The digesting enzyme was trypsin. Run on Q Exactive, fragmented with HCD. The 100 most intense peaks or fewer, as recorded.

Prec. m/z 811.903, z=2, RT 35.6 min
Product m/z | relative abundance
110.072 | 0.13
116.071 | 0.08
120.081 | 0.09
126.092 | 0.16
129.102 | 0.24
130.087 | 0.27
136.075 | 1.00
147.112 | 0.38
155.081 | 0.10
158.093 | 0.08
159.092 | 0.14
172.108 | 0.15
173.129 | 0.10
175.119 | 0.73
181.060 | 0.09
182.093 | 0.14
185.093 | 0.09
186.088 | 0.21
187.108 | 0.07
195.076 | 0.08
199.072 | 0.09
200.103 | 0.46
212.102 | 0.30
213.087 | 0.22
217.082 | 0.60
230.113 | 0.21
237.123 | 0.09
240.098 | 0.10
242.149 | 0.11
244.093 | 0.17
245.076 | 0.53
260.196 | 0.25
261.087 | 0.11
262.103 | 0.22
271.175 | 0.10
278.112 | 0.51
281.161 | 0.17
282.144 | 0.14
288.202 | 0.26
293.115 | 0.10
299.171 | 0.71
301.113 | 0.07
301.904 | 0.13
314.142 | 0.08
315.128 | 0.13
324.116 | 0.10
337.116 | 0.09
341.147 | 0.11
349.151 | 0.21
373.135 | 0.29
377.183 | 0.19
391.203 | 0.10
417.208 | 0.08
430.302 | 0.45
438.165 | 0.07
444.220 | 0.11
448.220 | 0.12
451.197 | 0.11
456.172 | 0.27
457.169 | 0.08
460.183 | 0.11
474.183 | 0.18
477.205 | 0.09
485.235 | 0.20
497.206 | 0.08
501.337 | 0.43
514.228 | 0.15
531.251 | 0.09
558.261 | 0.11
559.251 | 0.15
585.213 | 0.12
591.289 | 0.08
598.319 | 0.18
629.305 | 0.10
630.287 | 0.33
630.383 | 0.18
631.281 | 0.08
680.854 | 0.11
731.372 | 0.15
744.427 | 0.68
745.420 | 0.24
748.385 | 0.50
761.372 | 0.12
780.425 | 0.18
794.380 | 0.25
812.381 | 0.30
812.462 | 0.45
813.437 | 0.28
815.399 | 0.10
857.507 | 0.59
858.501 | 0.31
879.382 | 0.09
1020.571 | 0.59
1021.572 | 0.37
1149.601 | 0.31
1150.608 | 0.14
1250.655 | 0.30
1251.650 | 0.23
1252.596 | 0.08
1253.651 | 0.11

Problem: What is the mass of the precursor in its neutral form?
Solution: Result 1621.791 Da; calc: (m/z − 1.00728) × 2.

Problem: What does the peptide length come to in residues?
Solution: Residue count: 13.

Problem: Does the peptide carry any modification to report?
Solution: Yes, the following: acetylation on K11.

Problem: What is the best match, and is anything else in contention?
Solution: DEQTEYLNEAK[+42.0106]IK (prob. 90%)

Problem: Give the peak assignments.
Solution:
immonium K(ac)-NH3	126.092
y(1)-H2O	129.102
y(1)-NH3	130.087
immonium Y	136.075
y(1)	147.112
a(2)	217.082
b(2)	245.076
y(2)	260.196
internal NEA	315.128
b(3)	373.135
y(3)	430.302
b(4)-H2O	456.172
b(4)	474.183
internal NEAK[+42.0106]	485.235
y(4)	501.337
b(5)-H2O	585.213
y(5)	630.383
y(11)-H2O++	680.854
y(6)	744.427
y(7)	857.507
y(8)	1020.571
y(8) 13C	1021.572
y(10)	1250.655
y(10) 13C	1251.650